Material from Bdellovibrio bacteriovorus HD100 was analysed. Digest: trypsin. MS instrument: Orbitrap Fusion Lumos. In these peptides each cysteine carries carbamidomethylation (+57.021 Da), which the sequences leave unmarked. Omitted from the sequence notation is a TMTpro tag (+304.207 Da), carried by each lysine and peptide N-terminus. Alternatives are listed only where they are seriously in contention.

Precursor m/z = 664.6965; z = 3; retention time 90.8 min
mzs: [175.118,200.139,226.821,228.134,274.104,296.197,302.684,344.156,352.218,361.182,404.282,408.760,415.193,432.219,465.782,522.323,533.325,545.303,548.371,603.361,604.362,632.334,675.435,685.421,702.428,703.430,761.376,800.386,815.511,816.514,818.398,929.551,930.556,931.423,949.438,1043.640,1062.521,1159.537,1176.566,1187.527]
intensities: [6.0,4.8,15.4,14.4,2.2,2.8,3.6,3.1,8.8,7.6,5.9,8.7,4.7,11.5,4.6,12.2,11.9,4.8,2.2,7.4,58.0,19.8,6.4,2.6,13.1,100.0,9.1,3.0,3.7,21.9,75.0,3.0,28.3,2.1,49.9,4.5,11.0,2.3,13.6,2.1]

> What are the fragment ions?
  175.118 y1 +R
  361.182 y3 +GE
  432.219 y4 +A
  545.303 y5 +I
  632.334 y6 +S
  761.376 y7 +E
  818.398 y8 +G
  949.438 y9 +M
  1062.521 y10 +L
  1176.566 y11 +N
  404.282 b1 +V
  533.325 b2 +E
  604.362 b3 +A
  703.430 b4 +V
  816.514 b5 +I
  930.556 b6 +N
  1043.640 b7 +L
  344.156 y3-NH3
  415.193 y4-NH3
  800.386 y8-H2O
  931.423 y9-H2O
  1159.537 y11-NH3
  685.421 b4-H2O
  675.435 a4
  200.139 internal IN-CO
  228.134 internal IN
  274.104 internal GES

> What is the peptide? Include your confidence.
VEAVINLMGESIAGER, very strong

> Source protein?
Cell division inhibitor SULA (sulA, Q6ML18), residues 65 to 80.

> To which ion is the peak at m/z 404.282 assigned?
You are looking at b1 at m/z 404.282, which corresponds to the first residue (V), charge 1+.

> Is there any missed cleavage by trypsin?
No site was missed.

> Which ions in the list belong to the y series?
y1, y3, y4, y5, y6, y7, y8, y9, y10 and y11.